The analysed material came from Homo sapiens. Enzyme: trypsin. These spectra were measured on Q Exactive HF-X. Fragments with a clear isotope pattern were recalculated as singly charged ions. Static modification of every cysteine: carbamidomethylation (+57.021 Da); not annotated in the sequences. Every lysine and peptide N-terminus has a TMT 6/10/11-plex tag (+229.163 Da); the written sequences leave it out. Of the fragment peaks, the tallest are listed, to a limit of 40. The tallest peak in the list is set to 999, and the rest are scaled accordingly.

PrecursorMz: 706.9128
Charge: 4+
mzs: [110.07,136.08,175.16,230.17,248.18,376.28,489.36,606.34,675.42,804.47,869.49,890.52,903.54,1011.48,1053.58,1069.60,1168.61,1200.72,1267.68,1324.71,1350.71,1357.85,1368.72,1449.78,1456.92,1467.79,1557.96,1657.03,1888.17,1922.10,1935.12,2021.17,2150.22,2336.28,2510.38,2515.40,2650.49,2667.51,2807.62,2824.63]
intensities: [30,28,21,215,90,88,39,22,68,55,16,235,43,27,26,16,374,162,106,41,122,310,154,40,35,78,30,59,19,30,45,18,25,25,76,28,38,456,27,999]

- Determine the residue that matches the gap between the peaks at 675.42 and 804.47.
  Between the peaks lies a gap of 129.05, matching glutamate (E), for which the residue mass is 129.04.

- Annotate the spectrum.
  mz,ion
376.28,y1 +K
489.36,y2 +I
675.42,y4 +GE
804.47,y5 +E
903.54,y6 +V
1357.85,y8 +PK
1456.92,y9 +V
1557.96,y10 +T
1657.03,y11 +V
1935.12,y13 +YD
890.52,b4
1053.58,b5 +Y
1168.61,b6 +D
1267.68,b7 +V
1368.72,b8 +T
1467.79,b9 +V
1922.10,b11 +PK
2021.17,b12 +V
2150.22,b13 +E
2336.28,b15 +GE
1350.71,b8-18
1449.78,b9-18
2824.63,parent
869.49,int(PKVEGE)
136.08,imm Y
230.17,cleaved tag

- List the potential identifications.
  MKGDYDVTVPKVEGEIK - confident

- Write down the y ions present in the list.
  y1, y2, y4, y5, y6, y8, y9, y10, y11 and y13.

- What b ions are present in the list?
  b4, b5, b6, b7, b8, b9, b11, b12, b13 and b15.

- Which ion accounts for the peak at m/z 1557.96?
  Ion: y10. m/z: 1557.96. Corresponds to the last 10 residues (TVPKVEGEIK), charge 1+.

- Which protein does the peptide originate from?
  Neuroblast differentiation-associated protein AHNAK (AHNAK, Q09666), residues 1465 to 1481.